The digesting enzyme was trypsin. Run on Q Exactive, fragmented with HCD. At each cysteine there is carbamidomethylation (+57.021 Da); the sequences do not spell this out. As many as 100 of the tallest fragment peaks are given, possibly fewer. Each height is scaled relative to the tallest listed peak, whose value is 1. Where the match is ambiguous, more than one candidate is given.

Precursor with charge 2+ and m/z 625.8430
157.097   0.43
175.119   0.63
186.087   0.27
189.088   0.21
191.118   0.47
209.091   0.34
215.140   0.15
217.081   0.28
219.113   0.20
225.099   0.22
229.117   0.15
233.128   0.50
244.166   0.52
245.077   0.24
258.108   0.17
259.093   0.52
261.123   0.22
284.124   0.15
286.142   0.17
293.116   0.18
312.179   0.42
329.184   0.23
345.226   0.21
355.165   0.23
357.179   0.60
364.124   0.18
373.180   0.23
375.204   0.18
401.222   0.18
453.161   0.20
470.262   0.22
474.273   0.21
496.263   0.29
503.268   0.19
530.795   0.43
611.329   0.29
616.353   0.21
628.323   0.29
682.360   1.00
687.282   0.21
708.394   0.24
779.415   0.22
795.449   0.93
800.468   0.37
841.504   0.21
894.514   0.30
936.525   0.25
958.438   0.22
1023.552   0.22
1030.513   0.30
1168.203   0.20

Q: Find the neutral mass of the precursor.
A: Taking the proton mass 1.00728 off the m/z and then multiplying by 2 gives 1249.671 Da.

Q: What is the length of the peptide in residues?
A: Residues: 12.

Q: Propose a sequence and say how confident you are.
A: VGAEVIAHEGLR (prob. 90%)

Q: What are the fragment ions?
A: 682.360: y6; 795.449: y7; 175.119: y1; 357.179: b4; 157.097: b2; 894.514: y8; 611.329: y5; 329.184: a4; 1023.552: y9; 345.226: y3; 474.273: y4; 503.268: y9-H2O^2; 258.108: int GAE

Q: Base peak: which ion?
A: m/z 682.360 is due to y6, that is, the last 6 residues (AHEGLR), charge 1+.